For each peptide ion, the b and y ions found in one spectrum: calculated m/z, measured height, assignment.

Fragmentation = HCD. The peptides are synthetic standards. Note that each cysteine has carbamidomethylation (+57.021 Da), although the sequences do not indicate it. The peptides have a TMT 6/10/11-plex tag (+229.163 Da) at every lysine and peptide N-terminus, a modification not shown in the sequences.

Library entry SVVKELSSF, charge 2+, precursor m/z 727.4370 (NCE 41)
<p m="501.323" h="100"/> b5^2+,
<p m="416.271" h="69"/> b2,
<p m="515.339" h="61"/> b3,
<p m="317.202" h="52"/> b1,
<p m="557.865" h="38"/> b6^2+,
<p m="601.381" h="28"/> b7^2+,
<p m="939.535" h="28"/> y6,
<p m="436.802" h="26"/> b4^2+,
<p m="1038.603" h="16"/> y7,
<p m="644.897" h="10"/> b8^2+,
<p m="1137.672" h="9"/> y8,
<p m="1001.640" h="7"/> b5,
<p m="166.086" h="6"/> y1,
<p m="253.118" h="5"/> y2,
<p m="872.597" h="3"/> b4

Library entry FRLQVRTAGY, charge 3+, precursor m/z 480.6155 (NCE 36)
<p m="182.081" h="100"/> y1,
<p m="239.103" h="56"/> y2,
<p m="666.357" h="40"/> y6,
<p m="794.416" h="29"/> y7,
<p m="267.173" h="26"/> b2^2+,
<p m="907.500" h="26"/> y8,
<p m="377.239" h="25"/> b1,
<p m="567.289" h="22"/> y5,
<p m="387.745" h="19"/> b4^2+,
<p m="437.279" h="16"/> b5^2+,
<p m="646.424" h="10"/> b3,
<p m="515.330" h="5"/> b6^2+,
<p m="532.304" h="4"/> y9^2+,
<p m="565.853" h="4"/> b7^2+,
<p m="629.883" h="4"/> b9^2+,
<p m="310.140" h="3"/> y3,
<p m="323.716" h="3"/> b3^2+,
<p m="411.187" h="3"/> y4,
<p m="774.482" h="3"/> b4,
<p m="873.551" h="3"/> b5

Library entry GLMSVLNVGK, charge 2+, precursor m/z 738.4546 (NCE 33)
<p m="433.297" h="100"/> y2,
<p m="759.493" h="70"/> y5,
<p m="717.417" h="67"/> b5,
<p m="400.276" h="62"/> b2,
<p m="646.409" h="58"/> y4,
<p m="531.316" h="53"/> b3,
<p m="618.348" h="48"/> b4,
<p m="830.501" h="39"/> b6,
<p m="376.276" h="38"/> y1,
<p m="945.593" h="36"/> y7,
<p m="532.366" h="31"/> y3,
<p m="944.544" h="28"/> b7,
<p m="287.192" h="27"/> b1,
<p m="1043.612" h="27"/> b8,
<p m="1076.634" h="21"/> y8,
<p m="858.561" h="16"/> y6,
<p m="1100.634" h="9"/> b9,
<p m="1189.718" h="6"/> y9

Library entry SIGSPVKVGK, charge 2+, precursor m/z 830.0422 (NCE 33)
<p m="574.340" h="100"/> b4,
<p m="1085.745" h="96"/> y6,
<p m="433.297" h="82"/> y2,
<p m="317.202" h="76"/> b1,
<p m="430.286" h="73"/> b2,
<p m="1229.798" h="70"/> y8,
<p m="543.376" h="65"/> y6^2+,
<p m="376.276" h="63"/> y1,
<p m="532.366" h="53"/> y3,
<p m="889.624" h="50"/> y4,
<p m="487.308" h="49"/> b3,
<p m="671.945" h="48"/> y9^2+,
<p m="564.363" h="45"/> b7^2+,
<p m="615.403" h="44"/> y8^2+,
<p m="1127.719" h="42"/> b7,
<p m="770.461" h="36"/> b6,
<p m="613.897" h="35"/> b8^2+,
<p m="1226.787" h="31"/> b8,
<p m="1342.882" h="29"/> y9,
<p m="586.892" h="26"/> y7^2+,
<p m="1172.777" h="20"/> y7,
<p m="642.408" h="15"/> b9^2+,
<p m="1283.809" h="12"/> b9

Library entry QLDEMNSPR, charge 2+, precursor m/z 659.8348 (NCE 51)
<p m="586.340" h="100"/> b3,
<p m="358.229" h="71"/> b1,
<p m="715.382" h="47"/> b4,
<p m="175.119" h="43"/> y1,
<p m="272.172" h="38"/> y2,
<p m="471.313" h="21"/> b2,
<p m="733.330" h="13"/> y6,
<p m="604.287" h="11"/> y5,
<p m="359.204" h="6"/> y3,
<p m="473.247" h="5"/> y4,
<p m="846.423" h="5"/> b5,
<p m="848.357" h="2"/> y7,
<p m="960.466" h="2"/> b6,
<p m="961.441" h="2"/> y8

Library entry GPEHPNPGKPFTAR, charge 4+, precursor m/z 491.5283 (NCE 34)
<p m="551.832" h="100"/> y8^2+,
<p m="513.287" h="34"/> b3,
<p m="650.346" h="31"/> b4,
<p m="325.677" h="18"/> b4^2+,
<p m="657.380" h="18"/> y10^2+,
<p m="608.854" h="15"/> y9^2+,
<p m="431.224" h="13"/> b6^2+,
<p m="591.325" h="13"/> y5,
<p m="438.589" h="11"/> y10^3+,
<p m="368.224" h="6"/> y8^3+,
<p m="503.306" h="6"/> y7^2+,
<p m="175.119" h="5"/> y1,
<p m="296.166" h="4"/> y5^2+,
<p m="287.192" h="3"/> b1,
<p m="474.795" h="3"/> y6^2+,
<p m="458.263" h="2"/> b9^3+,
<p m="374.203" h="1"/> b5^2+,
<p m="384.244" h="1"/> b2,
<p m="484.275" h="1"/> y11^3+,
<p m="596.998" h="1"/> b13^3+

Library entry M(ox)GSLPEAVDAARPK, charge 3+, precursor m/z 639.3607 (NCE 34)
<p m="386.256" h="100"/> y5^2+,
<p m="473.328" h="34"/> y2,
<p m="634.343" h="23"/> b4,
<p m="641.869" h="23"/> y10^2+,
<p m="528.822" h="22"/> y8^2+,
<p m="770.438" h="16"/> y13^2+,
<p m="698.411" h="7"/> y11^2+,
<p m="376.276" h="5"/> y1,
<p m="377.206" h="5"/> b1,
<p m="237.168" h="3"/> y2^2+,
<p m="443.769" h="3"/> y6^2+,
<p m="521.259" h="3"/> b3,
<p m="741.927" h="3"/> y12^2+,
<p m="860.439" h="3"/> b6,
<p m="886.531" h="3"/> y6,
<p m="1282.732" h="3"/> y10,
<p m="315.218" h="2"/> y3^2+,
<p m="350.737" h="2"/> y4^2+,
<p m="722.377" h="2"/> b12^2+,
<p m="931.476" h="2"/> b7,
<p m="1145.571" h="2"/> b9,
<p m="493.303" h="1"/> y7^2+

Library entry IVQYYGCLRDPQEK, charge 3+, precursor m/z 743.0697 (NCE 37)
<p m="730.430" h="100"/> y4,
<p m="343.254" h="65"/> b1,
<p m="749.390" h="43"/> b10^2+,
<p m="570.381" h="40"/> b3,
<p m="376.276" h="36"/> y1,
<p m="442.323" h="32"/> b2,
<p m="733.445" h="30"/> b4,
<p m="942.977" h="28"/> y13^2+,
<p m="505.318" h="22"/> y2,
<p m="893.443" h="16"/> y12^2+,
<p m="845.457" h="13"/> y5,
<p m="829.414" h="11"/> y11^2+,
<p m="896.508" h="11"/> b5,
<p m="953.529" h="10"/> b6,
<p m="633.377" h="9"/> y3,
<p m="691.876" h="9"/> b9^2+,
<p m="747.882" h="9"/> y10^2+,
<p m="365.718" h="7"/> y4^2+,
<p m="1113.560" h="7"/> b7,
<p m="666.351" h="5"/> y9^2+,
<p m="926.467" h="4"/> b13^2+,
<p m="501.283" h="3"/> y6^2+,
<p m="557.825" h="3"/> y7^2+,
<p m="1226.644" h="3"/> b8,
<p m="1331.694" h="3"/> y9,
<p m="1494.757" h="3"/> y10,
<p m="253.163" h="2"/> y2^2+,
<p m="637.840" h="2"/> y8^2+,
<p m="861.945" h="2"/> b12^2+,
<p m="1497.772" h="2"/> b10,
<p m="1657.821" h="2"/> y11,
<p m="317.192" h="1"/> y3^2+,
<p m="1001.558" h="1"/> y6

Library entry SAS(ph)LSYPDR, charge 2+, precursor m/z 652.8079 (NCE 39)
<p m="175.119" h="100"/> y1,
<p m="387.199" h="24"/> y3,
<p m="317.202" h="18"/> b1,
<p m="388.239" h="12"/> b2,
<p m="750.378" h="11"/> y6,
<p m="550.262" h="9"/> y4,
<p m="637.294" h="9"/> y5,
<p m="290.146" h="2"/> y2

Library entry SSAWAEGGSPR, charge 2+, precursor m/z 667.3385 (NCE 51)
<p m="475.271" h="100"/> b3,
<p m="404.234" h="70"/> b2,
<p m="175.119" h="53"/> y1,
<p m="661.351" h="47"/> b4,
<p m="317.202" h="42"/> b1,
<p m="272.172" h="37"/> y2,
<p m="473.247" h="30"/> y5,
<p m="732.388" h="20"/> b5,
<p m="673.326" h="8"/> y7,
<p m="359.204" h="4"/> y3,
<p m="602.289" h="4"/> y6,
<p m="859.406" h="4"/> y8,
<p m="861.430" h="4"/> b6,
<p m="918.452" h="4"/> b7,
<p m="930.443" h="3"/> y9,
<p m="975.473" h="3"/> b8,
<p m="1017.475" h="1"/> y10

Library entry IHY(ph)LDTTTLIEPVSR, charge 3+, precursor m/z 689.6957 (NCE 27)
<p m="700.399" h="100"/> y6,
<p m="587.315" h="76"/> y5,
<p m="458.272" h="58"/> y4,
<p m="813.483" h="49"/> y7,
<p m="476.231" h="45"/> b5^2+,
<p m="914.531" h="37"/> y8,
<p m="526.754" h="30"/> b6^2+,
<p m="684.344" h="27"/> b9^2+,
<p m="627.802" h="23"/> b8^2+,
<p m="577.278" h="17"/> b7^2+,
<p m="418.717" h="16"/> b4^2+,
<p m="1015.578" h="15"/> y9,
<p m="740.886" h="14"/> b10^2+,
<p m="805.407" h="12"/> b11^2+,
<p m="951.454" h="10"/> b5,
<p m="1116.626" h="8"/> y10,
<p m="362.175" h="7"/> b3^2+,
<p m="480.313" h="6"/> b2,
<p m="1231.653" h="6"/> y11,
<p m="262.151" h="5"/> y2,
<p m="229.640" h="4"/> y4^2+,
<p m="457.769" h="4"/> y8^2+,
<p m="1052.502" h="4"/> b6,
<p m="407.245" h="3"/> y7^2+,
<p m="1153.549" h="3"/> b7

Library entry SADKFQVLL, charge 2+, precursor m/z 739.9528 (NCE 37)
<p m="568.329" h="100"/> b6^2+,
<p m="617.863" h="55"/> b7^2+,
<p m="503.266" h="24"/> b3,
<p m="674.405" h="23"/> b8^2+,
<p m="504.300" h="14"/> b5^2+,
<p m="317.202" h="7"/> b1,
<p m="430.766" h="6"/> b4^2+,
<p m="976.639" h="4"/> y6,
<p m="245.186" h="3"/> y2,
<p m="388.239" h="3"/> b2,
<p m="1135.651" h="2"/> b6,
<p m="1162.703" h="2"/> y8,
<p m="546.337" h="1"/> y7^2+,
<p m="1007.593" h="1"/> b5

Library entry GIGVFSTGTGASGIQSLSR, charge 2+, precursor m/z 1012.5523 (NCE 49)
<p m="287.192" h="100"/> b1,
<p m="457.297" h="77"/> b3,
<p m="556.366" h="46"/> b4,
<p m="400.276" h="35"/> b2,
<p m="175.119" h="29"/> y1,
<p m="703.434" h="20"/> b5,
<p m="790.466" h="10"/> b6,
<p m="262.151" h="8"/> y2,
<p m="375.235" h="5"/> y3,
<p m="462.267" h="4"/> y4,
<p m="891.514" h="4"/> b7,
<p m="1106.604" h="3"/> b10,
<p m="590.326" h="2"/> y5,
<p m="760.431" h="2"/> y7,
<p m="948.535" h="2"/> b8,
<p m="975.522" h="2"/> y10,
<p m="1321.671" h="2"/> y14,
<p m="847.463" h="1"/> y8

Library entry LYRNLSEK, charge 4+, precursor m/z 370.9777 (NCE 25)
<p m="376.276" h="100"/> y1,
<p m="505.318" h="69"/> y2,
<p m="388.734" h="57"/> b4^2+,
<p m="445.276" h="57"/> b5^2+,
<p m="488.793" h="52"/> b6^2+,
<p m="488.293" h="17"/> y6^2+,
<p m="506.318" h="16"/> b2,
<p m="592.350" h="10"/> y3,
<p m="331.713" h="9"/> b3^2+,
<p m="410.242" h="8"/> y5^2+,
<p m="380.219" h="5"/> y7^3+,
<p m="553.314" h="2"/> b7^2+,
<p m="296.679" h="1"/> y3^2+